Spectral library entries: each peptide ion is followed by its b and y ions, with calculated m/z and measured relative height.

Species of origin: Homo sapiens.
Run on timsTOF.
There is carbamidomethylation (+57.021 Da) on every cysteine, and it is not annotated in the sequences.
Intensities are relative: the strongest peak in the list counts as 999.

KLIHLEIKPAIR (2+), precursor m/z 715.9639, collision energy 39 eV
(355.270, 437) "b3"
(456.293, 556) "y4"
(492.329, 358) "b4"
(584.388, 272) "y5"
(605.413, 449) "b5"
(697.472, 454) "y6"
(734.456, 278) "b6"
(826.515, 999) "y7"
(847.540, 522) "b7"
(939.599, 710) "y8"
(975.635, 340) "b8"
(1076.657, 250) "y9"
(1189.742, 142) "y10"

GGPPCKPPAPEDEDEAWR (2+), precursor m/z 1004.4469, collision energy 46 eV
(469.186, 999) "b5"
(597.281, 256) "b6"
(694.334, 743) "b7"
(791.387, 674) "b8"
(805.348, 604) "y6"
(862.424, 720) "b9"

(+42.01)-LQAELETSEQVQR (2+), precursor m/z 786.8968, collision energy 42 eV
(284.160, 557) "b2"
(355.198, 494) "b3"
(484.240, 999) "b4"
(597.324, 385) "b5"
(976.469, 184) "y8"
(1043.489, 293) "b9"
(1089.553, 333) "y9"
(1218.596, 52) "y10"

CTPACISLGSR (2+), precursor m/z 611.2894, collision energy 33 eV
(319.172, 417) "y3"
(430.175, 251) "b4"
(432.257, 328) "y4"
(519.289, 999) "y5"
(590.206, 190) "b5"
(632.373, 307) "y6"
(792.403, 643) "y7"
(863.440, 412) "y8"
(960.493, 752) "y9"

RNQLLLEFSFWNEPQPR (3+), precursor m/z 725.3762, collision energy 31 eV
(497.283, 536) "y4"
(507.790, 415) "b8 2+"
(512.294, 999) "b4"
(551.306, 430) "b9 2+"
(580.778, 396) "y9 2+"
(625.378, 459) "b5"
(626.326, 338) "y5"
(654.312, 410) "y10 2+"
(717.880, 507) "b11 2+"
(738.462, 270) "b6"
(740.369, 294) "y6"
(775.375, 405) "y12 2+"
(839.423, 449) "b13 2+"
(867.505, 391) "b7"
(926.448, 478) "y7"
(1101.605, 270) "b9"
(1160.548, 125) "y9"
(1248.674, 343) "b10"

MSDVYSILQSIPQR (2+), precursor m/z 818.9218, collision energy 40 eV
(334.107, 810) "b3"
(400.230, 855) "y3"
(433.175, 222) "b4"
(513.314, 699) "y4"
(600.346, 655) "y5"
(683.271, 999) "b6"
(728.405, 766) "y6"
(796.355, 821) "b7"
(841.489, 466) "y7"
(909.439, 566) "b8"
(954.573, 233) "y8"
(1041.605, 244) "y9"
(1204.668, 322) "y10"

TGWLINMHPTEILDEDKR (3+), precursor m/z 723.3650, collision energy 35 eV
(303.214, 952) "y2"
(345.156, 289) "b3"
(458.240, 453) "b4"
(547.283, 702) "y4"
(662.310, 70) "y5"
(676.844, 546) "y11 2+"
(742.364, 289) "y12 2+"
(775.394, 609) "y6"
(799.386, 999) "y13 2+"
(855.928, 718) "y14 2+"
(888.479, 250) "y7"
(912.470, 585) "y15 2+"
(953.466, 679) "b8"
(1005.509, 702) "y16 2+"
(1017.521, 609) "y8"
(1050.519, 500) "b9"
(1118.569, 148) "y9"
(1215.622, 796) "y10"

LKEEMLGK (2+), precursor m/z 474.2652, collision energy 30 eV
(204.134, 318) "y2"
(317.218, 141) "y3"
(371.229, 146) "b3"
(448.259, 293) "y4"
(500.271, 180) "b4"
(577.301, 323) "y5"
(631.312, 81) "b5"
(706.344, 999) "y6"
(744.396, 177) "b6"
(801.417, 75) "b7"
(834.439, 365) "y7"